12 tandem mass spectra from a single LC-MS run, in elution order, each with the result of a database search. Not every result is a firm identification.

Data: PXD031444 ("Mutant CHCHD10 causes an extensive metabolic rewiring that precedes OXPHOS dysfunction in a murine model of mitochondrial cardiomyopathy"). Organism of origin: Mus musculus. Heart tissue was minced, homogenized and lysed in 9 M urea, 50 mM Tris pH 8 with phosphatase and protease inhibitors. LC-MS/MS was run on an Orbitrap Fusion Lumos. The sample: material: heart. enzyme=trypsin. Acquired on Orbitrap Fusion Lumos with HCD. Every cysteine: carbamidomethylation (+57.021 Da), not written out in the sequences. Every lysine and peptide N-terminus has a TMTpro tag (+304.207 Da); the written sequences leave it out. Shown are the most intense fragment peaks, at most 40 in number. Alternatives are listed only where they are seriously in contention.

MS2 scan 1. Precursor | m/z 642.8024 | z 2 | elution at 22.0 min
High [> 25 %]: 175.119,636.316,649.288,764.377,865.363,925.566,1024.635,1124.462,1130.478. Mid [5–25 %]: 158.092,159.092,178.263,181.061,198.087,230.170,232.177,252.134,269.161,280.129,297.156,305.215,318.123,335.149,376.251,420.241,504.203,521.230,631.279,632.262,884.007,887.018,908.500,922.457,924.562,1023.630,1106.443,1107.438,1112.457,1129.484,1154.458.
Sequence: DTDQWCR (confident, 99%)
Organism: Mus musculus
Precursor neutral mass: 1283.590 Da
What each peak is: 158.092: y1-NH3, 159.092: Imm-W, 175.119: y1, 305.215: intact tag, 318.123: y2-NH3, 335.149: y2, 420.241: b1, 504.203: y3-NH3, 521.230: y3, 631.279: y4-H2O, 632.262: y4-NH3, 636.316: b3, 649.288: y4, 764.377: b4, 865.363: y6

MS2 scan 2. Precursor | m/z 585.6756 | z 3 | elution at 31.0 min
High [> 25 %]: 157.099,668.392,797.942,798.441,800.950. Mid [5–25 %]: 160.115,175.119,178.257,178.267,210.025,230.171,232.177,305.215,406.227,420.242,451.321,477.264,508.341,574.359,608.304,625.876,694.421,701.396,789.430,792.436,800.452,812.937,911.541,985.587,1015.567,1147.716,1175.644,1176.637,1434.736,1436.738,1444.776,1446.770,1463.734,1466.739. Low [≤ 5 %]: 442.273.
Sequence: DGMPLKQTTR (confident, 99%)
Precursor neutral mass: 1754.005 Da
What each peak is: 175.119: y1, 305.215: intact tag, 420.242: b1, 477.264: b2, 574.359: y7++, 608.304: b3, 625.876: b6++, 668.392: y9++, 1147.716: y7

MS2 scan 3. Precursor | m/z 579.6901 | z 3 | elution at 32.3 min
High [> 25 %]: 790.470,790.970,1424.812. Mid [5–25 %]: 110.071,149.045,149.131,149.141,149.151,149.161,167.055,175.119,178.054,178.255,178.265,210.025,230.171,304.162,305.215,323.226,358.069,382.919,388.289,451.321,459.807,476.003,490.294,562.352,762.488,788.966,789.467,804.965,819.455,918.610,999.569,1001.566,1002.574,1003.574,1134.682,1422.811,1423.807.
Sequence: GQISEPLKTR (fairly confident, 90%)
Organism: Mus musculus
Precursor neutral mass: 1736.048 Da
What each peak is: 175.119: y1, 305.215: intact tag, 459.807: y5++, 490.294: b2, 819.455: b5, 918.610: y5, 1134.682: y7

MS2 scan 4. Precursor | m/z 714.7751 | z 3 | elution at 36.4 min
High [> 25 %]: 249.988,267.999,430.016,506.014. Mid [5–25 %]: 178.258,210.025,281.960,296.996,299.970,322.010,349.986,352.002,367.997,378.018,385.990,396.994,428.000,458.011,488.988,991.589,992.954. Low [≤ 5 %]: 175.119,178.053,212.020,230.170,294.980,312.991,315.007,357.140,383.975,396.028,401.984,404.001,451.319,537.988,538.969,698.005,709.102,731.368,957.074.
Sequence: KIKEGVEEAAR (tentative, 60%)
Precursor neutral mass: 2141.303 Da
What each peak is: 175.119: y1, 709.102: prec-NH3+++, 731.368: y7

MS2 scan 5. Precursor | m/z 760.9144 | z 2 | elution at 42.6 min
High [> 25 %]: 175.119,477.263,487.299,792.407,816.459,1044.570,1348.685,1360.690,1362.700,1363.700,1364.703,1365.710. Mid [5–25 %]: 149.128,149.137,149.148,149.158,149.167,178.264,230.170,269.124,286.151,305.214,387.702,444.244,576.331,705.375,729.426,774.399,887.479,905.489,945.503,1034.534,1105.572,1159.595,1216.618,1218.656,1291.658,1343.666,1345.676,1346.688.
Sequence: GDVESIEAIQR (confident, 99%)
Organism: Mus musculus
Precursor neutral mass: 1519.814 Da
What each peak is: 175.119: y1, 286.151: y2-NH3, 305.214: intact tag, 477.263: b2, 487.299: y4, 576.331: b3, 705.375: b4, 729.426: y6, 774.399: b5-H2O, 792.407: b5, 816.459: y7, 887.479: b6-H2O, 905.489: b6, 945.503: y8, 1034.534: b7, 1044.570: y9, 1105.572: b8, 1159.595: y10, 1218.656: b9

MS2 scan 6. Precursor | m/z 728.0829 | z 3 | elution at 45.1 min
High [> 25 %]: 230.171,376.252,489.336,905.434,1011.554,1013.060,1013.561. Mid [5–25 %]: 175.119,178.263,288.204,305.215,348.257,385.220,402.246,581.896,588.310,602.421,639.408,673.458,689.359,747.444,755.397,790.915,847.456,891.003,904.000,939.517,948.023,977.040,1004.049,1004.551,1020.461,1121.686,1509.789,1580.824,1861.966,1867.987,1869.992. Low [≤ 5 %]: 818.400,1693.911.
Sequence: ALLAGKDSETGENIR (confident, 99%)
Organism: Mus musculus
Precursor neutral mass: 2181.227 Da
What each peak is: 175.119: y1, 288.204: y2, 305.215: intact tag, 348.257: a1, 376.252: b1, 385.220: y3-NH3, 402.246: y3, 489.336: b2, 581.896: b6++, 588.310: y5, 602.421: b3, 639.408: b7++, 673.458: b4, 689.359: y6, 747.444: b9++, 755.397: y11++, 790.915: y12++, 818.400: y7, 847.456: y13++, 891.003: b12++, 904.000: y14++, 905.434: y8, 939.517: b13-NH3++, 948.023: b13++, 1020.461: y9, 1509.789: y11, 1580.824: y12, 1693.911: y13

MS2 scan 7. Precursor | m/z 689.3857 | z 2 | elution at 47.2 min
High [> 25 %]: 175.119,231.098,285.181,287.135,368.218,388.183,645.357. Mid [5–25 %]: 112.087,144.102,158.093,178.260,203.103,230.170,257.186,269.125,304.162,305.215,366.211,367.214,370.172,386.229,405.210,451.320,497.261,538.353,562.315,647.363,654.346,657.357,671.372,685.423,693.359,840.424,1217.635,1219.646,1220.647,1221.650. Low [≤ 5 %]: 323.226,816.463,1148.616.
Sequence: GAEMFSK (fairly confident, 90%)
Organism: Mus musculus
Precursor neutral mass: 1376.757 Da
What each peak is: 305.215: intact tag, 451.320: y1, 538.353: y2, 562.315: b3, 685.423: y3, 693.359: b4, 816.463: y4, 840.424: b5

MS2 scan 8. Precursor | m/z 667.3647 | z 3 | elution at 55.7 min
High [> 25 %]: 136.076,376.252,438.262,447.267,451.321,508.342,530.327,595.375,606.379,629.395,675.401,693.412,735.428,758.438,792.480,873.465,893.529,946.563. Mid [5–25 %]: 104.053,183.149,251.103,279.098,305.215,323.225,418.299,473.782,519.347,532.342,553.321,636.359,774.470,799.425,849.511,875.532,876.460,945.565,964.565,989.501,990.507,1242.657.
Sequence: LTSSVTAYDYSGK (confident, 99%)
Organism: Mus musculus
Precursor neutral mass: 1999.072 Da
What each peak is: 136.076: Imm-Y, 251.103: internal YS, 279.098: internal YD, 305.215: intact tag, 418.299: b1, 451.321: y1, 508.342: y2, 519.347: b2, 595.375: y3, 606.379: b3, 675.401: b4-H2O, 693.412: b4, 758.438: y4, 774.470: b5-H2O, 792.480: b5, 873.465: y5, 893.529: b6, 946.563: b7-H2O, 964.565: b7, 1242.657: b9
Another precursor seems to contribute: APGVMDNPLVM(ox)HQLR (3+), giving 530.327: b3, 553.321: y4, 629.395: b4, 799.425: y6, 989.501: b7

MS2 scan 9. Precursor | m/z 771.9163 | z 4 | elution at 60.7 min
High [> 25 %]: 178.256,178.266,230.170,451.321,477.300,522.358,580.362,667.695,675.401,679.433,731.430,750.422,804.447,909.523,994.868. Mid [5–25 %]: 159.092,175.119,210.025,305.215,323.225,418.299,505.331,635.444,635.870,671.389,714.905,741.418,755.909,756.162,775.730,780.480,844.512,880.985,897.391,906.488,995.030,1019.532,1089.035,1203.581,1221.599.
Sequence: DKAEAFASAWSAM(ox)GQETVEK (fairly confident, 90%)
Organism: Mus musculus
Precursor neutral mass: 3083.636 Da
What each peak is: 159.092: Imm-W, 305.215: intact tag, 451.321: y1, 580.362: y2, 635.870: b6++, 671.389: b7++, 679.433: y3, 714.905: b8++, 741.418: b9-H2O++, 750.422: b9++, 755.909: prec-CH4SO++++, 756.162: prec-CH4SO++++ 13C, 780.480: y4, 909.523: y5

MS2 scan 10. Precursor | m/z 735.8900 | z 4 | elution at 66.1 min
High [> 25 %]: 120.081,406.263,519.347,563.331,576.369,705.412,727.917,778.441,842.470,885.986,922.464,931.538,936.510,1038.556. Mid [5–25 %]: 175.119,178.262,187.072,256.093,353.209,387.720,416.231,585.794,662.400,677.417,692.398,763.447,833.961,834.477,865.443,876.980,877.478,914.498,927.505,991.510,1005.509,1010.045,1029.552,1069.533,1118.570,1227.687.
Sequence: TLGECGFTSQTARPQAPATVGLAFR (confident, 99%)
Organism: Mus musculus
Precursor neutral mass: 2939.531 Da
What each peak is: 120.081: Imm-F, 175.119: y1, 187.072: internal GE, 406.263: b1, 519.347: b2, 563.331: y5, 576.369: b3, 662.400: y6, 677.417: a4, 692.398: y13++, 705.412: b4, 727.917: y14++, 763.447: y7, 778.441: y15++, 833.961: y16-NH3++, 834.477: y8, 842.470: y16++, 865.443: b5, 876.980: y17-H2O++, 877.478: y17-NH3++, 885.986: y17++, 922.464: b6, 927.505: y18-H2O++, 931.538: y9, 936.510: y18++, 1005.509: b16++, 1010.045: y19++, 1029.552: y20-H2O++, 1038.556: y20++, 1069.533: b7, 1118.570: y21++, 1227.687: y12

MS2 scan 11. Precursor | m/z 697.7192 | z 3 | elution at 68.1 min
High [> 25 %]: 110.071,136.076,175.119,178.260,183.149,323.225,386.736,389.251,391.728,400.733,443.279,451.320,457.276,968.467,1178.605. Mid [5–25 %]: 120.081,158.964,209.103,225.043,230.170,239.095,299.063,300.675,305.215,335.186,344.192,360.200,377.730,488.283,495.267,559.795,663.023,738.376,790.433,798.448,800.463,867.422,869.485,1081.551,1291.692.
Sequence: HASSILPITEFSDITR (confident, 99%)
Organism: Mus musculus
Precursor neutral mass: 2090.136 Da
What each peak is: 110.071: Imm-H, 120.081: Imm-F, 175.119: y1, 300.675: b3++, 305.215: intact tag, 335.186: b4-H2O++, 344.192: b4++, 389.251: y3, 391.728: b5-H2O++, 400.733: b5++, 457.276: b6++, 738.376: y6, 800.463: b5, 867.422: y7, 968.467: y8, 1081.551: y9, 1178.605: y10, 1291.692: y11

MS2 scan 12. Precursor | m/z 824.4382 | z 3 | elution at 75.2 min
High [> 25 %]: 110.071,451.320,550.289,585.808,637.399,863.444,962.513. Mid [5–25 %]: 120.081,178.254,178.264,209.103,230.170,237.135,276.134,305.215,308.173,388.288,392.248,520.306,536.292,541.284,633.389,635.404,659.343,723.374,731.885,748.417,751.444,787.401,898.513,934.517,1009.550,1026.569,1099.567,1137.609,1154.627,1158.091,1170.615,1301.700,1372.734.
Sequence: SQLDDVHAFQQFNWK (confident, 99%)
Organism: Mus musculus
Precursor neutral mass: 2470.293 Da
What each peak is: 110.071: Imm-H, 120.081: Imm-F, 209.103: internal HA, 237.135: internal VH, 276.134: internal FQ, 305.215: intact tag, 308.173: internal VHA, 392.248: b1, 451.320: y1, 520.306: b2, 541.284: b7-H2O++, 550.289: b7++, 585.808: b8++, 633.389: b3, 637.399: y2, 659.343: b9++, 723.374: b10++, 748.417: b4, 751.444: y3, 787.401: b11++, 863.444: b5, 898.513: y4, 934.517: a6, 962.513: b6, 1009.550: y5-NH3, 1026.569: y5, 1099.567: b7, 1137.609: y6-NH3, 1154.627: y6, 1170.615: b8, 1301.700: y7, 1372.734: y8